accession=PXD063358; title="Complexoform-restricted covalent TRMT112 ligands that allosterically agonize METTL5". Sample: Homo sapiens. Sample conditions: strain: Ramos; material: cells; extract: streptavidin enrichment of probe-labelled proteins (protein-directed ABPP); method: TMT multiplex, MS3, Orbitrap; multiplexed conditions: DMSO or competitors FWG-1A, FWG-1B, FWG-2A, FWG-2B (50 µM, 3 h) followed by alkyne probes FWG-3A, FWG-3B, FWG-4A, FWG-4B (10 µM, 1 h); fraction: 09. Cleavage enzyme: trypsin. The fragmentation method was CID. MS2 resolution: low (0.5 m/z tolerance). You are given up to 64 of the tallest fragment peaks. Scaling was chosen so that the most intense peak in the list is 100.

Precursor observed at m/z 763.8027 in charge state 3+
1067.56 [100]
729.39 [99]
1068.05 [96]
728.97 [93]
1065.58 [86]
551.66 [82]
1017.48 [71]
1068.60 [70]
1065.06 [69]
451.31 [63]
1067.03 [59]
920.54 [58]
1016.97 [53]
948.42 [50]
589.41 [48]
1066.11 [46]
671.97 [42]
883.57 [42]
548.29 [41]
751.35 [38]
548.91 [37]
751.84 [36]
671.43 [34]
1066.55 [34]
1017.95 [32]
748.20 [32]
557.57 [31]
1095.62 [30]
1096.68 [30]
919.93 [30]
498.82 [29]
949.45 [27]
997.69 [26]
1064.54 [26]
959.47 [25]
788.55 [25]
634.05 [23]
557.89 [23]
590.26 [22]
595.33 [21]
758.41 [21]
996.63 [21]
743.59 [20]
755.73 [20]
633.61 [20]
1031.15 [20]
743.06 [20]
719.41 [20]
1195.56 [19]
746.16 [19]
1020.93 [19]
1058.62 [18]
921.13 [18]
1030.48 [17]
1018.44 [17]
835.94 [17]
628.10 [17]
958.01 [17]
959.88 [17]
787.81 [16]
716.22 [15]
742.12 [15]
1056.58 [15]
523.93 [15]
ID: [TMTpro]-ATLENDFVVLK[TMTpro]K[TMTpro] (0.99)
Modifications: a TMTpro tag on the N-terminus, a TMTpro tag on K11 and a TMTpro tag on K12; Molecular formula: C87[13C]21H180N18[15N]6O28; Matched intensity: 23%; Backbone bonds with an ion: 8 of 11; Order not shown by the fragments: T2-E4
Assigned peaks: y1 (451.31) | y3(2+) (498.82) | b7(2+) (548.29) | y6(2+) (671.43) | b4 (719.41) | y7(2+) (729.39) | y2 (883.57) | b11(2+) (920.54) | b6 (948.42) | b6 iso1 (949.45) | y11(2+) (958.01) | y3 (996.63) | y4 or b7 (1095.62)